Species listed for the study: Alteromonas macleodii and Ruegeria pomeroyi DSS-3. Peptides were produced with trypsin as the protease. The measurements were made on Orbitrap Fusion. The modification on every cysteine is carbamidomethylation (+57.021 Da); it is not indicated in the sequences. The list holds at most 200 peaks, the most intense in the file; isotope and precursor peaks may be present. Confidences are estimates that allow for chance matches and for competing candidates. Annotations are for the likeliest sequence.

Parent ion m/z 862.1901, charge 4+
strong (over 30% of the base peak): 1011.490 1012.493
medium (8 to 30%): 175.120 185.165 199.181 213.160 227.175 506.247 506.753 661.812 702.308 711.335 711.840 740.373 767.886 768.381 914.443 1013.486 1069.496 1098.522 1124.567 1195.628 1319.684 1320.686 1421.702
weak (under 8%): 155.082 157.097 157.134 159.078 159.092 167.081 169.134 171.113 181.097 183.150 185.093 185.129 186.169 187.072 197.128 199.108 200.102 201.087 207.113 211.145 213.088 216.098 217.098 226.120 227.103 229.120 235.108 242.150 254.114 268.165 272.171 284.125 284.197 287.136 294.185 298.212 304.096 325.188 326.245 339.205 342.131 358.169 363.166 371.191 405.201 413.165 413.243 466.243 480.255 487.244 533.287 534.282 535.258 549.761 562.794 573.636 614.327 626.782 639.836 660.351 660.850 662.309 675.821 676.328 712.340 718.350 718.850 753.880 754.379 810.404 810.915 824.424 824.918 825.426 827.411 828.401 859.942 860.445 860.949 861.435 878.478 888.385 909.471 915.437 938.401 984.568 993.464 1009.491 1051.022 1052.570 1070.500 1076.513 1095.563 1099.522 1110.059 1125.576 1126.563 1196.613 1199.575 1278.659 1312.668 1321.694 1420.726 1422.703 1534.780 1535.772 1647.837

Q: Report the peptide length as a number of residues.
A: Its length is 32 residues.

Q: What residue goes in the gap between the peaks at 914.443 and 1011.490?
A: Between the peaks lies a gap of 97.047, matching proline (P), for which the residue mass is 97.053.

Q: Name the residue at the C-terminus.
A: Arginine [R].

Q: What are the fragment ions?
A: y1 at 175.12, y4 at 480.26, y6 at 740.37, y7 at 827.41, y8 at 914.44, y9 at 1011.49, y9²⁺ at 506.25, y10 at 1124.57, y10²⁺ at 562.79, y11 at 1195.63, b2 at 213.16, b3 at 284.20, b4 at 413.24, b8 at 878.48, b12²⁺ at 675.82, b13²⁺ at 711.34, b14 at 1534.78, b14²⁺ at 767.89, b15 at 1647.84, b15²⁺ at 824.42, b16²⁺ at 859.94, b17²⁺ at 909.47, y7-H2O²⁺ at 405.20, y9-H2O at 993.46, b6-NH3²⁺ at 325.19, a2 at 185.17, PS-CO internal at 157.10, LA-CO internal at 157.13, PS-H2O internal at 167.08, AV internal at 171.11, IP-CO internal at 183.15, PS internal at 185.09, LA internal at 185.13, EP-CO internal at 199.11, LL-CO internal at 199.18, QA internal at 200.10, AE internal at 201.09, FS-CO internal at 207.11, IP internal at 211.15, PD internal at 213.09, SQ internal at 216.10, FS-H2O internal at 217.10, EP internal at 227.10, LL internal at 227.18, FS internal at 235.11, SQA internal at 287.14, ALL internal at 298.21, PDE internal at 342.13, FSQ internal at 363.17, PDEA internal at 413.17, PRPD internal at 466.24, a2 13C at 186.17, y9²⁺ 13C at 506.75, b12²⁺ 13C at 676.33, b13²⁺ 13C at 711.84, b13²⁺ 13C2 at 712.34, b14²⁺ 13C at 768.38, b16²⁺ 13C at 860.45, b16²⁺ 13C2 at 860.95, y9 13C at 1012.49, y10 13C at 1125.58, b14 13C at 1535.77

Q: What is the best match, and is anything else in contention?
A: VLAEPRPDMPDEALLAVFSQAAIPSSPYAYAR, 99%

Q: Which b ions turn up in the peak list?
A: b2, b3, b4, b8, b12, b13, b14, b15, b16 and b17.

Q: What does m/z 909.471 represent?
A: The signal at m/z 909.471 is annotated b17²⁺: the first 17 residues (VLAEPRPDMPDEALLAV), charge 2+.

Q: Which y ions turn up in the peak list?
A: y1, y4, y6, y7, y8, y9, y10 and y11.

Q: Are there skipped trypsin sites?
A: Zero missed sites.